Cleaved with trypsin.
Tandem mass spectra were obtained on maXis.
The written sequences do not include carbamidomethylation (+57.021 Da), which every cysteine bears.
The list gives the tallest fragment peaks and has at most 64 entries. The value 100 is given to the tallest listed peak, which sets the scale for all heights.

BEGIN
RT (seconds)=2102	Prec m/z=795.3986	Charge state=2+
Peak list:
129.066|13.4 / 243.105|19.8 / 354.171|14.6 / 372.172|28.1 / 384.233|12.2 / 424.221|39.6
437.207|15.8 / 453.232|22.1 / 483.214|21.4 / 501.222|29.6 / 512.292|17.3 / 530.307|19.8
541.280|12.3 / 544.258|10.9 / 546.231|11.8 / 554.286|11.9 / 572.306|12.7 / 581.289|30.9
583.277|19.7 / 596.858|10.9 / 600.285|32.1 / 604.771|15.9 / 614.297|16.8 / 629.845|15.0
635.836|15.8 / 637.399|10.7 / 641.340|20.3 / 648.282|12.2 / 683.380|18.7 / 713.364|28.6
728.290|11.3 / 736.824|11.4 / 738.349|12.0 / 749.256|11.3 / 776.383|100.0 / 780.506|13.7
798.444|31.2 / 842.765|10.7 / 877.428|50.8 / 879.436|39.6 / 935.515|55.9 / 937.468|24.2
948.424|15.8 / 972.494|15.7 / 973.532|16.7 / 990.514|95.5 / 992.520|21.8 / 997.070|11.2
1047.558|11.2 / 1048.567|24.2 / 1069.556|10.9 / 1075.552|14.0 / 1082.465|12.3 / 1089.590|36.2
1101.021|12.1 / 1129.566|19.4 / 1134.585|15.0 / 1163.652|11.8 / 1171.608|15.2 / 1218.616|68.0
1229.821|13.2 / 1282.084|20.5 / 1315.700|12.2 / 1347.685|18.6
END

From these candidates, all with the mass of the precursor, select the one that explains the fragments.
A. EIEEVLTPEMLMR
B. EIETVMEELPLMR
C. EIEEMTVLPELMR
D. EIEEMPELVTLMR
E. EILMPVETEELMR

It is A, EIEEVLTPEMLMR. Matched ions (b and y): 10 for A, 3 for B, 5 for C, 5 for D and 2 for E.

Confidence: 0.99
Assigned peaks:
776.383  y6
990.514  y8
1218.616  y10
877.428  y7
1089.590  y9
600.285  b5
501.222  b4
713.364  b6
372.172  b3
483.214  b4-18
1347.685  y11
972.494  y8-18
354.171  b3-18